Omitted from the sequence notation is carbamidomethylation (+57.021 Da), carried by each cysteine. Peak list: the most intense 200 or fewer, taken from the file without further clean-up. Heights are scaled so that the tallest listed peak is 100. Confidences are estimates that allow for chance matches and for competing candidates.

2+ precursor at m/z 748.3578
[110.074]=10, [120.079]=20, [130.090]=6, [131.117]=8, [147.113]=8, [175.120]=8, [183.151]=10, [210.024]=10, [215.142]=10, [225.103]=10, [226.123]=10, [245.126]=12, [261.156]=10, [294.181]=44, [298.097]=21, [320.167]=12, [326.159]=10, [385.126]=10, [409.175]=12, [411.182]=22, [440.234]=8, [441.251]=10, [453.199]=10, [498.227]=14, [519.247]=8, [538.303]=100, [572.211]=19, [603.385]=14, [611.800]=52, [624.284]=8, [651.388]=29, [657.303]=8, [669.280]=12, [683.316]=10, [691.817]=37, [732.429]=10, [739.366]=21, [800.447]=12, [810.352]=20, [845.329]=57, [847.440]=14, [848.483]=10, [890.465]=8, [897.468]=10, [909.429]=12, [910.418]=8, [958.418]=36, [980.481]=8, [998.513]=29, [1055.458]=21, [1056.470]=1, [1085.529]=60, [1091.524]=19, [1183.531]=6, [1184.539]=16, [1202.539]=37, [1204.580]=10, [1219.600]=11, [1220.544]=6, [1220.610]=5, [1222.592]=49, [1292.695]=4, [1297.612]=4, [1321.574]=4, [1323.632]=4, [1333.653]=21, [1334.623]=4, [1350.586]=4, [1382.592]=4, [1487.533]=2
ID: ICHSTMDLPFFK
Confidence in the match: 99%
Also possible: nothing close
Monoisotopic mass: 1494.6999 Da
Error: +0.7 ppm
Bonds covered: 10 of 11
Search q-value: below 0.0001
Neutral mass: 1494.701 Da
Order not shown by the fragments: M6-D7
What each peak is: 538.303 = y4, 1085.529 = y9, 845.329 = b7, 611.800 = y10++, 1222.592 = y10, 294.181 = y2, 1202.539 = b10, 691.817 = y11++, 958.418 = b8, 998.513 = y8, 651.388 = y5, 411.182 = b3, 298.097 = CH internal, 1055.458 = b9, 120.079 = Imm-F, 1184.539 = b10-H2O, 110.074 = Imm-H, 385.126 = CHS internal, 897.468 = y7, 1204.580 = y10-H2O, 441.251 = y3, 147.113 = y1, 980.481 = y8-H2O, 1056.470 = b9 isotope

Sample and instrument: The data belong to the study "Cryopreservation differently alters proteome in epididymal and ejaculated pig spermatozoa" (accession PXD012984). This sample is of Sus scrofa domesticus origin. Sperm pellets extracted in urea/thiourea/CHAPS buffer, cleaned by 1D SDS-PAGE, in-gel trypsin digestion; nanoLC C18 180 min gradient on TripleTOF 5600, data-dependent acquisition for the spectral library and SWATH for quantification. The sample: material: spermatozoa. Protein digestion was performed with trypsin. The data come from TripleTOF 5600.